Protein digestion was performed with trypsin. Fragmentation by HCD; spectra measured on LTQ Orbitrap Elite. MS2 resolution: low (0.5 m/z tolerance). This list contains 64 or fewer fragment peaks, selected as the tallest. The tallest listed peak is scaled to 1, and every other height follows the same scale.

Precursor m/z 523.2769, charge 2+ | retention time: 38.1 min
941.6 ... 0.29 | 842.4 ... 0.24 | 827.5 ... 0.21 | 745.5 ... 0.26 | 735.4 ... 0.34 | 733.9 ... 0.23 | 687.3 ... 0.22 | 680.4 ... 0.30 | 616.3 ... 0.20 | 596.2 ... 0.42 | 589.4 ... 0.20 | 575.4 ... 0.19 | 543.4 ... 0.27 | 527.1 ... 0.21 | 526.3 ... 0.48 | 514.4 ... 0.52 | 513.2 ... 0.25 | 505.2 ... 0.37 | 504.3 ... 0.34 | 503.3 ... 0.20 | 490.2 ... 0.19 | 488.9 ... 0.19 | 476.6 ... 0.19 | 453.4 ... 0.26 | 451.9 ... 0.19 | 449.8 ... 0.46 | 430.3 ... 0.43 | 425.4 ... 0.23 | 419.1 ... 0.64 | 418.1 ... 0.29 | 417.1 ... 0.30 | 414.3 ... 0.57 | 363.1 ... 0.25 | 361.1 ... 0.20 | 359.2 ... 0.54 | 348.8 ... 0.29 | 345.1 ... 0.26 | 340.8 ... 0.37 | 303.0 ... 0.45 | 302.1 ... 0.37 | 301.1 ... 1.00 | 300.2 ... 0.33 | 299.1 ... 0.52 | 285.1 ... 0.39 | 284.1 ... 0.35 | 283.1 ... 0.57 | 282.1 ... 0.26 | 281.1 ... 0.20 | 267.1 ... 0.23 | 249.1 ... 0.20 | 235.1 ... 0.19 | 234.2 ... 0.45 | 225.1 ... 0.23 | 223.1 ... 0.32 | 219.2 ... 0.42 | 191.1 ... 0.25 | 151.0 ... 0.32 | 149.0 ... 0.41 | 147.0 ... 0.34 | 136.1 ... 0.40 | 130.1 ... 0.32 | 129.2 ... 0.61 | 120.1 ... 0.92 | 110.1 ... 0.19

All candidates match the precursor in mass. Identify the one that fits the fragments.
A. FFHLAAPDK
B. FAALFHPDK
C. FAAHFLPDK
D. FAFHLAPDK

Candidate D.

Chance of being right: 99%
Peak identities: [(147.0, "y1 +K"), (359.2, "y3 +PD"), (430.3, "y4 +A"), (543.4, "y5 +L"), (680.4, "y6 +H"), (340.8, "y6(2+)"), (827.5, "y7 +F"), (414.3, "y7(2+)"), (449.8, "y8(2+) +A"), (219.2, "b2 +FA"), (503.3, "b4 +FH"), (616.3, "b5 +L"), (687.3, "b6 +A"), (129.2, "y1-18"), (191.1, "a2"), (514.4, "parent-18(2+)"), (110.1, "imm. H")]